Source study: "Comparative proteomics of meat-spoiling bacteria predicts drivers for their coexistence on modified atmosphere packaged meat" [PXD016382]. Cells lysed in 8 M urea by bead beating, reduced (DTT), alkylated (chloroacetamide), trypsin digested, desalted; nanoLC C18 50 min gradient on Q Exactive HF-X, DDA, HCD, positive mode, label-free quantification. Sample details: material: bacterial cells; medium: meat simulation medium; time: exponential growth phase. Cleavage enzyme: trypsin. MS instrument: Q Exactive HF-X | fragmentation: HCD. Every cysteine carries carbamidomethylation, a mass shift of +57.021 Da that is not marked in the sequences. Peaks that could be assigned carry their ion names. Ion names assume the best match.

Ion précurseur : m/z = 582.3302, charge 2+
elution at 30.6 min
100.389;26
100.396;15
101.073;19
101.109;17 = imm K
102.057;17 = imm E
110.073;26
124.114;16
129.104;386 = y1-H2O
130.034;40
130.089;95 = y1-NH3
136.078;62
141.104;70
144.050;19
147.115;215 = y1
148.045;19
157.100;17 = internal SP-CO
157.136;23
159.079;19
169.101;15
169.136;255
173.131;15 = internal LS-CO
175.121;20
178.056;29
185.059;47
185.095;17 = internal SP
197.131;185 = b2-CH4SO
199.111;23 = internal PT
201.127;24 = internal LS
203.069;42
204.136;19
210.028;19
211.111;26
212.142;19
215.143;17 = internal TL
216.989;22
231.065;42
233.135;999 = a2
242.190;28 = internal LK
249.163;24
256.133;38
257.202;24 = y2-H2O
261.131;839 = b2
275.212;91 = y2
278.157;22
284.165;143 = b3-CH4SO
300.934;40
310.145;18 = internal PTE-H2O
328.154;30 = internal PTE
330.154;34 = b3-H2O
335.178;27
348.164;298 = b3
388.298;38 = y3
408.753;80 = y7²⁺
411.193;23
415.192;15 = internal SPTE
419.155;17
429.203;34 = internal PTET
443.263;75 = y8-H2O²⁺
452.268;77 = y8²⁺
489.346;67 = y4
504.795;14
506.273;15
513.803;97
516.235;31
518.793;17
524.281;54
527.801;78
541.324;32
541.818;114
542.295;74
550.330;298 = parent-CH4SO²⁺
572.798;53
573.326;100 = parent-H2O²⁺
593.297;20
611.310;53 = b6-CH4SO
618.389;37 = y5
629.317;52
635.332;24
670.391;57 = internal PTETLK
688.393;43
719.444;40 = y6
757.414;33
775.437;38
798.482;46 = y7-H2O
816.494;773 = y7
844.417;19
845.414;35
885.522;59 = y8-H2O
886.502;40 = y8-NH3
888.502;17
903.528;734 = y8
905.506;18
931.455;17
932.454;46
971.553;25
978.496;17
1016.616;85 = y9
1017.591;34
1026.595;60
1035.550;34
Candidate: M(+15.99)LSPTETLKK
Confidence: almost certain, 99%
Elemental formula: C50H90N12O17S
Calculated monoisotopic mass: 1162.6268 Da
Error: +16.4 ppm
Intensity explained: 74%
Backbone bonds with an ion: 9 of 9
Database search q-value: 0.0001